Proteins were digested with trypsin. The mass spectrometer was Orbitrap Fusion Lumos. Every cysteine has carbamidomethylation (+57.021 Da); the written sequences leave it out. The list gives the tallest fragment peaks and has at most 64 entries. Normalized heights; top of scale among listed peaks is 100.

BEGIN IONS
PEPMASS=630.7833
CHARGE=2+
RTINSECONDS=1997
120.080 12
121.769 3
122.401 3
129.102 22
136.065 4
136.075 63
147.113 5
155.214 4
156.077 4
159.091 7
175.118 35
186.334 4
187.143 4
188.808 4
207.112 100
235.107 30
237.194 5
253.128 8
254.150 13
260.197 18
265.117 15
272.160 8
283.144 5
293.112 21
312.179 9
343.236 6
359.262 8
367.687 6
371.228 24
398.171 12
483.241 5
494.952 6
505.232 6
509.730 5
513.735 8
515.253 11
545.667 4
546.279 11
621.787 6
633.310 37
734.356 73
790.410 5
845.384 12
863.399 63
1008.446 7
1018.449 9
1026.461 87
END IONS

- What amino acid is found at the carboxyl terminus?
  Arginine (R).

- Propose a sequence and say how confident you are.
  * SFYETSSFHR | near certain, 99%

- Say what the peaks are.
  207.11: a2+, 1026.46: y8+, 734.36: y6+, 863.40: y7+, 136.08: Imm-Y, 633.31: y5+, 175.12: y1+, 235.11: b2+, 293.11: YE internal, 265.12: YE-CO internal, 845.38: y7-H2O+, 120.08: Imm-F, 398.17: b3+, 546.28: y4+, 312.18: y2+, 513.74: y8++, 1008.45: y8-H2O+

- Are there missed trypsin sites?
  Zero missed sites.

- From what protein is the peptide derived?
  Lecithin retinol acyltransferase (LRAT, O95237), residues 38 to 47.

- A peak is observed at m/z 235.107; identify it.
  The signal at m/z 235.107 corresponds to b2+, namely the first 2 residues (SF), charge 1+.